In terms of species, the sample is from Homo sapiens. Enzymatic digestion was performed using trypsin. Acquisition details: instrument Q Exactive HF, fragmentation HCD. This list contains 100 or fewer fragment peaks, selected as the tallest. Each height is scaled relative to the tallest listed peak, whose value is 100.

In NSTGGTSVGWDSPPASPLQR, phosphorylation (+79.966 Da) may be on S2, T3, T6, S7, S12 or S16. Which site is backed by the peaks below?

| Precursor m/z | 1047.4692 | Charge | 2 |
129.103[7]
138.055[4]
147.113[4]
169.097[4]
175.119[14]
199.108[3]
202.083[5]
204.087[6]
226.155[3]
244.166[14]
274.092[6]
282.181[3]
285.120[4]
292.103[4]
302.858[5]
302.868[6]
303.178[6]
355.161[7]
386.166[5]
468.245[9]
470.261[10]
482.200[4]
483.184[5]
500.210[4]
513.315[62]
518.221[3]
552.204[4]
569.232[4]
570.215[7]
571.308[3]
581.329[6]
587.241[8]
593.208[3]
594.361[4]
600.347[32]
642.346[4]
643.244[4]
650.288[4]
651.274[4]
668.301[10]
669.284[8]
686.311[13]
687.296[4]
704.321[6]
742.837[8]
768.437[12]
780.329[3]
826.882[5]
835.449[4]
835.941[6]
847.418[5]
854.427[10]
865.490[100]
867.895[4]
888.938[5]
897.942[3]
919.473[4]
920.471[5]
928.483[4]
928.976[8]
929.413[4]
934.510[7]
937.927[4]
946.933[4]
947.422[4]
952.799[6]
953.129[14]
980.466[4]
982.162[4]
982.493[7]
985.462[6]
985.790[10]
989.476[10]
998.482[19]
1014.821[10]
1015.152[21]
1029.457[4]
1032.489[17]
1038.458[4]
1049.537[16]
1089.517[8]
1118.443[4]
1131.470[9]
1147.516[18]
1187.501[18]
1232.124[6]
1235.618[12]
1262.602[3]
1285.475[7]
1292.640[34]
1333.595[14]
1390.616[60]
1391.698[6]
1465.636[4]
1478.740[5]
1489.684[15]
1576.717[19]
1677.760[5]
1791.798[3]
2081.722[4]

The modification is placed on S12, which gives NSTGGTSVGWDS[+79.9663]PPASPLQR. ion(s): y5 at 600.347, y7 at 768.437 and y8 at 865.490 | fits: S12 | does not fit: S16. Looking at y9 at 1032.489, y10 at 1147.516 and y12 at 1390.616, the match is with S12, not with S7. The ion evidence from y10 at 1147.516, y12 at 1390.616 and y14 at 1576.717 matches a modified S12 and not a modification on T6.

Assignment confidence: confident, 99%
What each peak is: 169.097 [int PA]; 175.119 [y1]; 202.083 [b2]; 285.120 [b3-18]; 303.178 [y2]; 500.210 [b6-18]; 513.315 [y4]; 518.221 [b6]; 587.241 [b7-18]; 600.347 [y5]; 686.311 [b8-18]; 687.296 [b8-17]; 704.321 [b8]; 768.437 [y7]; 847.418 [y17-98(2+)]; 865.490 [y8]; 867.895 [y16(2+)]; 897.942 [y18-98(2+)]; 929.413 [b10-18]; 934.510 [y9-98]; 937.927 [y18-18(2+)]; 946.933 [y18(2+)]; 947.422 [b10]; 998.482 [p-98(2+)]; 1032.489 [y9]; 1038.458 [p-18(2+)]; 1049.537 [y10-98]; 1131.470 [b12-98]; 1147.516 [y10]; 1235.618 [y11-98]; 1292.640 [y12-98]; 1333.595 [y11]; 1390.616 [y12]; 1391.698 [y13-98]; 1478.740 [y14-98]; 1489.684 [y13]; 1576.717 [y14]; 1677.760 [y15]; 1791.798 [y17]